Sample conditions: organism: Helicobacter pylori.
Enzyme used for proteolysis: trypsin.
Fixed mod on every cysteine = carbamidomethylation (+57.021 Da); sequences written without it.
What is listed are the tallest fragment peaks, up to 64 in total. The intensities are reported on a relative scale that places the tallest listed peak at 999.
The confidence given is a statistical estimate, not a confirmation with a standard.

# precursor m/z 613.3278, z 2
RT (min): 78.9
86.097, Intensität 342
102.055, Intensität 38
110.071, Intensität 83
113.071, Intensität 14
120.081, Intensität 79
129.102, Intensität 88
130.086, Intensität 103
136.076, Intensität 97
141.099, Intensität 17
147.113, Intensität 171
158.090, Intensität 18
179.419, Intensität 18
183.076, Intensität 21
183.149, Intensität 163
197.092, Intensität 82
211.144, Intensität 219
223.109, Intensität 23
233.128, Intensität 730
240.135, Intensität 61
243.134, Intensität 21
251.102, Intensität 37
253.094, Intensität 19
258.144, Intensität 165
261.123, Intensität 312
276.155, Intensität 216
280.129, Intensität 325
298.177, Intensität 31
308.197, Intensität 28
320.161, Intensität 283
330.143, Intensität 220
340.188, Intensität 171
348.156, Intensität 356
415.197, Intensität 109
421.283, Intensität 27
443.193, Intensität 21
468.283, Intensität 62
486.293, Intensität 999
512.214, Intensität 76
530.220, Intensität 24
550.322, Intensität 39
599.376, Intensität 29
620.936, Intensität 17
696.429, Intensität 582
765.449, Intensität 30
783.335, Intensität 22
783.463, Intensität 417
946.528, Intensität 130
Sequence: [Gln->pyro-Glu]-QAPYSPLPIEK
Match probability: 99%
Elemental formula: C58H88N12O17 | Precursor mass error: +1.6 ppm | Bonds covered: 8 of 10 | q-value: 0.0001 | Measured neutral mass: 1224.641 Da | Stretches of unproven order: Q1-A2, P8-I9
Peaks accounted for: 86.10 (Imm-L/I) | 102.06 (Imm-E) | 129.10 (y1-18) | 130.09 (y1-17) | 136.08 (Imm-Y) | 147.11 (y1) | 183.08 (b2) | 183.15 (internal PL-28) | 211.14 (internal PL) | 223.11 (internal YS-28) | 233.13 (internal PY-28) | 243.13 (internal IE) | 251.10 (internal YS) | 258.14 (y2-18) | 261.12 (internal PY) | 276.16 (y2) | 280.13 (b3) | 298.18 (internal SPL) | 308.20 (internal PLP) | 330.14 (internal PYS-18) | 340.19 (internal PIE) | 348.16 (internal PYS) | 415.20 (a4) | 421.28 (internal PLPI) | 443.19 (b4) | 468.28 (y4-18) | 486.29 (y4) | 512.21 (b5-18) | 530.22 (b5) | 550.32 (internal PLPIE) | 599.38 (y5) | 696.43 (y6) | 765.45 (y7-18) | 783.46 (y7) | 946.53 (y8)